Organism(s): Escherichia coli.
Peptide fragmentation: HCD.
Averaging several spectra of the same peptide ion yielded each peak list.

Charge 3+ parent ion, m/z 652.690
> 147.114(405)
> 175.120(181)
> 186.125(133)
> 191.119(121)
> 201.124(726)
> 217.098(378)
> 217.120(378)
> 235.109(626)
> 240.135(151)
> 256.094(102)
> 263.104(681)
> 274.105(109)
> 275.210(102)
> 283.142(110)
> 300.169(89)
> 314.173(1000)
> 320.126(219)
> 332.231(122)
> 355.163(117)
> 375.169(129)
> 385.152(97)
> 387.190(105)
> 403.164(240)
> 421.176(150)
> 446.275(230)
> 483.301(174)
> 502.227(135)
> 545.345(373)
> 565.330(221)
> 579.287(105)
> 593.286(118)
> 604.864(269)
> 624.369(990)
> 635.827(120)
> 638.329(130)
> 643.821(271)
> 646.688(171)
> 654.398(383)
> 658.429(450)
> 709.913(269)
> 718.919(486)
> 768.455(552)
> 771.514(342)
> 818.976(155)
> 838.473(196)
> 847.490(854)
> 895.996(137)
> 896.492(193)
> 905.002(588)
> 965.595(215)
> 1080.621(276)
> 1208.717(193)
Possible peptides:
1) FDGTVEVKDGHLIVNGKK 0.99
Formula: C87H142N24O27
Order not fixed by the main ion series: G10-H11
Matched peaks: 147.114 y1; 186.125 int. GK; 201.124 int. TV; 235.109 a2; 256.094 int. DGT-H2O; 263.104 b2; 274.105 int. DGT; 275.210 y2; 300.169 int. NGK; 320.126 b3; 332.231 y3; 387.190 int. GTVE; 403.164 b4-H2O; 421.176 b4; 446.275 y4; 483.301 y9^2+; 545.345 y5; 565.330 y16^3+; 593.286 b11^2+; 604.864 y11^2+; 646.688 precursor-H2O^3+; 654.398 y12^2+; 658.429 y6; 709.913 y13-H2O^2+; 718.919 y13^2+; 768.455 y14^2+; 771.514 y7; 818.976 y15^2+; 847.490 y16^2+; 895.996 y17-H2O^2+; 896.492 y17-H2O^2+ iso1; 905.002 y17^2+; 965.595 y9; 1080.621 y10; 1208.717 y11